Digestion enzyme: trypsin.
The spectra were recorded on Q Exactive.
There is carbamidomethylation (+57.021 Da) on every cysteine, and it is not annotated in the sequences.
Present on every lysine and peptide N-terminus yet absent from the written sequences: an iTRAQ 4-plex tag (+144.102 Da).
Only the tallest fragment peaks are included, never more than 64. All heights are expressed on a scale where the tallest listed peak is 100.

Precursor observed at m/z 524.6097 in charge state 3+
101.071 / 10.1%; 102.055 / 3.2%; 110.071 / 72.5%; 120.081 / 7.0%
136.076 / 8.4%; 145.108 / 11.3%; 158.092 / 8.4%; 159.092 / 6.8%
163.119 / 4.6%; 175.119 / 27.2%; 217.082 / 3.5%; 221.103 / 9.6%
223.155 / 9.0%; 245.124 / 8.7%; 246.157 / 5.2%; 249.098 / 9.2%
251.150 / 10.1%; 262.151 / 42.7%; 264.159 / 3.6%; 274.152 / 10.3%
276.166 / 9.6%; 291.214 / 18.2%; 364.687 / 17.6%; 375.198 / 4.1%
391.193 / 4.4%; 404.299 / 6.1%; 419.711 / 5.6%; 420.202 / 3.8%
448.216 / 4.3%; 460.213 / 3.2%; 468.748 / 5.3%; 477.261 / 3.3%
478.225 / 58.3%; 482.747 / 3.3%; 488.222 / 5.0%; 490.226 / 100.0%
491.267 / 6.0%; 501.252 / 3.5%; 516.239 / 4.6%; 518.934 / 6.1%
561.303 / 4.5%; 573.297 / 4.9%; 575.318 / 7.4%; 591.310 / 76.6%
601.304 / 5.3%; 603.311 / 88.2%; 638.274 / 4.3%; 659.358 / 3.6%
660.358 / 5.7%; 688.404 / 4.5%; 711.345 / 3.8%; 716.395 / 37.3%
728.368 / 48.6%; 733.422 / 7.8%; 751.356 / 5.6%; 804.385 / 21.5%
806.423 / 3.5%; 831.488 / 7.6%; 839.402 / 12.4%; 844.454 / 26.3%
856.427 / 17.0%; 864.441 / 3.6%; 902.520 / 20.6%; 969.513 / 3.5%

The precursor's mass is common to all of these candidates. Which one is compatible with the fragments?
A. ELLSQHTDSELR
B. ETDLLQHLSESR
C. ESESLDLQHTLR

ETDLLQHLSESR, option B.

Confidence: very high, 99%
Assignments: 101.071 (Imm-Q), 102.055 (Imm-E), 110.071 (Imm-H), 145.108 (intact tag), 158.092 (y(1)-NH3), 175.119 (y(1)), 217.082 (int(TD)), 223.155 (int(HL-CO)), 245.124 (y(2)-NH3), 246.157 (a(1)), 251.150 (int(HL)), 262.151 (y(2)), 274.152 (b(1)), 364.687 (y(6) 2+), 375.198 (b(2)), 391.193 (y(3)), 419.711 (y(7)-H2O 2+), 420.202 (y(7)-NH3 2+), 460.213 (y(4)-H2O), 478.225 (y(4)), 482.747 (b(7)-NH3 2+), 490.226 (b(3)), 518.934 (parent-NH3 3+), 573.297 (y(5)-H2O), 575.318 (a(4)), 591.310 (y(5)), 603.311 (b(4)), 688.404 (a(5)), 711.345 (y(6)-NH3), 716.395 (b(5)), 728.368 (y(6)), 839.402 (y(7)-NH3), 844.454 (b(6)), 856.427 (y(7)), 969.513 (y(8))